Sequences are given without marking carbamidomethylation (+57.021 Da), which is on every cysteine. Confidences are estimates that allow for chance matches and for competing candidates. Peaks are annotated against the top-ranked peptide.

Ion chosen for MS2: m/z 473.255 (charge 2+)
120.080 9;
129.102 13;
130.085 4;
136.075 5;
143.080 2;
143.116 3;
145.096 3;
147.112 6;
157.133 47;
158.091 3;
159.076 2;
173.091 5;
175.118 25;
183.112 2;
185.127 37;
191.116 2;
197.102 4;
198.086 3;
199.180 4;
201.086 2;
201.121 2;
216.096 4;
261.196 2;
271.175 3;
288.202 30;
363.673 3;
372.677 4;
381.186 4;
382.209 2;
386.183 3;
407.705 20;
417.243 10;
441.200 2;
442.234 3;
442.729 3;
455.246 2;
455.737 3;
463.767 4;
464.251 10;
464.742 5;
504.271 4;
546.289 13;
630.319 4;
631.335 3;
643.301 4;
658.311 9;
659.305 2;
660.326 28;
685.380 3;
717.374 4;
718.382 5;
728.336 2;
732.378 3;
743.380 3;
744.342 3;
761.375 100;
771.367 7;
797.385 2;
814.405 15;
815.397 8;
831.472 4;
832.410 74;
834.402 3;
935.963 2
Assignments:
175.118 y1 +R
288.202 y2 +I
417.243 y3 +E
546.289 y4 +E
660.326 y5 +N
761.375 y6 +T
381.186 y6^2+
832.410 y7 +A
185.127 b2 +IA
158.091 y1-NH3
271.175 y2-NH3
643.301 y5-NH3
744.342 y6-NH3
372.677 y6-NH3^2+
814.405 y7-H2O
407.705 y7-H2O^2+
382.209 b4-H2O
157.133 a2
464.251 p-H2O^2+
464.742 p-NH3^2+
145.096 int(AT-CO)
173.091 int(AT)
198.086 int(TN-H2O)
216.096 int(TN)
Likeliest peptide: IATNEEIR (99%)
Elemental formula: C39H68N12O15
Calculated mass: 944.4927 Da
Explained intensity: 74%
Backbone bonds with an ion: 7 of 7
Protein: Histone deacetylase 6 (hda-6, Q20296)
Protein's organism: Caenorhabditis elegans
Observed mass: 944.495 Da

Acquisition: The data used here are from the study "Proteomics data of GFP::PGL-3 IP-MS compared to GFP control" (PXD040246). The origin of the sample is Caenorhabditis elegans. Recorded for this sample: material: embryos; treatment: heat stress (26 °C); extract: GFP-Trap immunoprecipitation. The digesting enzyme was trypsin. Mass spectrometer: Orbitrap Exploris 480. Fragmentation method: HCD.